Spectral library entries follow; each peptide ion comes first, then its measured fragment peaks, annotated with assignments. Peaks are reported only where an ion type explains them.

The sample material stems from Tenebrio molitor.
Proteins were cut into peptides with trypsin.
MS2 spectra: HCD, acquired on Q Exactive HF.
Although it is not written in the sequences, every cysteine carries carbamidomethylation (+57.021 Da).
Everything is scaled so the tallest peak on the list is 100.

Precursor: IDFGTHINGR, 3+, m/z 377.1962
110.0716	41	imm(H)
120.0810	100	imm(F)
158.0928	6	y1-NH3
175.1189	31	y1
177.1023	14	int. FG-CO
201.1237	15	a2
205.0965	6	int. FG
221.1034	6	int. TH-H2O
223.1552	7	int. HI-CO
229.1179	9	b2
232.1406	8	y2
235.1077	45	int. DF-CO
239.1122	6	int. TH
251.1502	9	int. HI
263.1032	13	int. DF
296.1328	6	int. GTH
298.6668	39	y5++
346.1836	30	y3
349.1913	8	y6++
368.6970	9	y7-H2O++
442.2307	8	y8-H2O++
451.2344	18	y8++
459.2669	51	y4
500.2400	10	y9-NH3++
508.7501	9	y9++
596.3255	31	y5
697.3778	8	y6
754.3961	25	y7
Match probability: 99%